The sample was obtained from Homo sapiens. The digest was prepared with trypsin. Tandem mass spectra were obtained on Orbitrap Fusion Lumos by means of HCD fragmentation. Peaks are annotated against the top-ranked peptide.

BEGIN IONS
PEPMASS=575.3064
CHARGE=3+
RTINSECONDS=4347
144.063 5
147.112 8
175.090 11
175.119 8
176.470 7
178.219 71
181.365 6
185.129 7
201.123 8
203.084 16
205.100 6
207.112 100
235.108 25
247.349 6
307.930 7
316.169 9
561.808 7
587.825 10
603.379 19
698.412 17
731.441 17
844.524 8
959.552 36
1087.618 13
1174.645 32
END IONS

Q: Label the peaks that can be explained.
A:
- 147.11: y1 +K
- 603.38: y4 +K(+114.04)TI
- 731.44: y5 +Q
- 844.52: y6 +I
- 959.55: y7 +D
- 1087.62: y8 +Q
- 1174.65: y9 +S
- 587.83: y9^2
- 235.11: b2 +SF
- 207.11: a2
- 175.09: MA-CO internal
- 185.13: AL internal
- 201.12: LS internal
- 203.08: MA internal
- 316.17: MAL internal

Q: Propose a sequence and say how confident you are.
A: SFMALSQDIQK(+114.04)TIK 0.98

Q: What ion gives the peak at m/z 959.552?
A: m/z 959.552 is identified as y7, representing the last 7 residues (DIQKTIK), charge 1+.

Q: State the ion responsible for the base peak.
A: m/z 207.112 is assigned as a2, that is, the first 2 residues (SF), charge 1+, minus CO.

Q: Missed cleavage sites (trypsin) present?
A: No, none.